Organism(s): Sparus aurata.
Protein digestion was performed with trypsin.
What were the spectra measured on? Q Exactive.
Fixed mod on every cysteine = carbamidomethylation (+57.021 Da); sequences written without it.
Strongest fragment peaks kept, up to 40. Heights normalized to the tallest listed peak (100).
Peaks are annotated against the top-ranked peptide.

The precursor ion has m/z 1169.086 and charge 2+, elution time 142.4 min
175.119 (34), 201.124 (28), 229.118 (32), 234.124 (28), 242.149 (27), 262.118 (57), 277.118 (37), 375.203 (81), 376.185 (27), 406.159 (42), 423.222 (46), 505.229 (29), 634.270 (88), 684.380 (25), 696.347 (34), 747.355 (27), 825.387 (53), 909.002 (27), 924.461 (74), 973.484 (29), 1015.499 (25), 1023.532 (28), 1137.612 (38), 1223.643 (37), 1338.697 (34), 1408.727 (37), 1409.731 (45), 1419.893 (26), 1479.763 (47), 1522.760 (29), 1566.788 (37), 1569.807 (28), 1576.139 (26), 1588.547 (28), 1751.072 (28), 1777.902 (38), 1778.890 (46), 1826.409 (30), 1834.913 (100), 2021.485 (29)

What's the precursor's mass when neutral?
In daltons, 2336.157, from (m/z − 1.00728) × 2.

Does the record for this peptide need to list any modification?
No, there is none to report.

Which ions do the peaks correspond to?
175.119 (y1+); 696.347 (y5+); 825.387 (y6+); 924.461 (y7+); 1023.532 (y8+); 1223.643 (y10+); 1408.727 (y12+); 1479.763 (y13+); 1566.788 (y14+); 1777.902 (y16+); 1834.913 (y17+); 262.118 (b2+); 375.203 (b3+); 973.484 (y18-NH3++); 234.124 (a2+); 201.124 (internal-SL); 229.118 (internal-VE); 242.149 (internal-LQ); 1409.731 (y12+ isotope)

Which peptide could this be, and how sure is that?
NFLQGPNSAANSLVVEMNYLR
P(correct): 99%
Also possible: -

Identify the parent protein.
C-type lectin domain family 4 member M-like (LOC115566268, A0A671U6R0), residues 80 to 100.

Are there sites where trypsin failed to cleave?
No, none.

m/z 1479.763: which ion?
The ion y13+ gives the peak at m/z 1479.763; it corresponds to the last 13 residues (AANSLVVEMNYLR), charge 1+.